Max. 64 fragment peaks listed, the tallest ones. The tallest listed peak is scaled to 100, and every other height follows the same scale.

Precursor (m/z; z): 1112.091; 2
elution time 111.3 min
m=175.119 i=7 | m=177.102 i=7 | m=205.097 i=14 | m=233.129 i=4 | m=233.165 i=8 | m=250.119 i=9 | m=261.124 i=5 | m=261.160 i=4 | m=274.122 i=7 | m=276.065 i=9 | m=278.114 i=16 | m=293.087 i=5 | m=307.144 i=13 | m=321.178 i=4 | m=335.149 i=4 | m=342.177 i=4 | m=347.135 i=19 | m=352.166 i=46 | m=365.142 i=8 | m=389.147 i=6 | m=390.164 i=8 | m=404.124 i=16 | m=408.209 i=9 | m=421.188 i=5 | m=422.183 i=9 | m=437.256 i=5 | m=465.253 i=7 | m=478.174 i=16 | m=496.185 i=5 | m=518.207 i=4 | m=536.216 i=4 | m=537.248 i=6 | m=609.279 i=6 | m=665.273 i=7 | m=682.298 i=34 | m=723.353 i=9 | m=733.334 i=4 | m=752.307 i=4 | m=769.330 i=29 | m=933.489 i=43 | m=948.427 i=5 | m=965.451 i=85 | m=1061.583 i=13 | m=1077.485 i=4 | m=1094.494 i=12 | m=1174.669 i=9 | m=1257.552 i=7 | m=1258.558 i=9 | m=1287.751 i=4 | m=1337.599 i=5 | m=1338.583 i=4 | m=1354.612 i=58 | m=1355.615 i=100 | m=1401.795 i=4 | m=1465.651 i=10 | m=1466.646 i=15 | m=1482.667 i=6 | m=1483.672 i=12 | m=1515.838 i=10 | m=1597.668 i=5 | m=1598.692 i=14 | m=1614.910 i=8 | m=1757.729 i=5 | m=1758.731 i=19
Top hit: NYSMIVNNLLKPISVESSSK
Confidence: 99%
Not ruled out: none close
PTMs: none
Chemical formula: C97H163N25O32S
Bond coverage: 14 of 19
Measured neutral mass: 2222.167 Da
Residues whose order the peaks leave open: N1-Y2, P12-I13, S14-V15, S18-K20
Matched peaks: 933.489: y9; 347.135: b3-H2O; 278.114: b2; 478.174: b4-H2O; 1061.583: y10; 1515.838: y14; 408.209: y4; 1174.669: y11; 250.119: a2; 723.353: y7; 1614.910: y15; 365.142: b3; 537.248: y5; 496.185: b4; 1401.795: y13; 342.177: int. NNL; 321.178: y3; 1287.751: y12

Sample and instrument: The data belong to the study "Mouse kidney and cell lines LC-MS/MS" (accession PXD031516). The sample under study is from Mus musculus. Conditions of this sample: genotype: wild type. The protease here was trypsin. Tandem mass spectra were obtained by HCD.